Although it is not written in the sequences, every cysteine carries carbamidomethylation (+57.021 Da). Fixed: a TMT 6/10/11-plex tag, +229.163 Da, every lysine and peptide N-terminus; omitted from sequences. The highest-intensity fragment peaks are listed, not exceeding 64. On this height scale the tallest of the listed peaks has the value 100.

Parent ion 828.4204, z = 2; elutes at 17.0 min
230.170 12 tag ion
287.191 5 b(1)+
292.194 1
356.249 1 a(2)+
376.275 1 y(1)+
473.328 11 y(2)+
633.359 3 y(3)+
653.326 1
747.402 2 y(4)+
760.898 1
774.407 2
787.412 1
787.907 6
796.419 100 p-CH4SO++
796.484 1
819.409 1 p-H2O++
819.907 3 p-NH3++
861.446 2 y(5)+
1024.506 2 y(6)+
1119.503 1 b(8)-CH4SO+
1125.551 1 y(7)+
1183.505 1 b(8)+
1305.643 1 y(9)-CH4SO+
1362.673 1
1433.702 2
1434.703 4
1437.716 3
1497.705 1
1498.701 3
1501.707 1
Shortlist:
1. GPM(+15.99)TYNNCPK, 99%
Formula: C65[13C]8H116N16[15N]2O21S2
Mass error: +3.0 ppm
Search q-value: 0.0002
Neutral mass: 1654.826 Da

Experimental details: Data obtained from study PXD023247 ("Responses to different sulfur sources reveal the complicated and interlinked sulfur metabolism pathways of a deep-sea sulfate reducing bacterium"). Sample species: Oceanidesulfovibrio marinus. Sample details: run type: fraction series; strain: CS1; material: cells. Protease for the digest: trypsin. Tandem mass spectra were obtained on Q Exactive Plus by means of HCD fragmentation.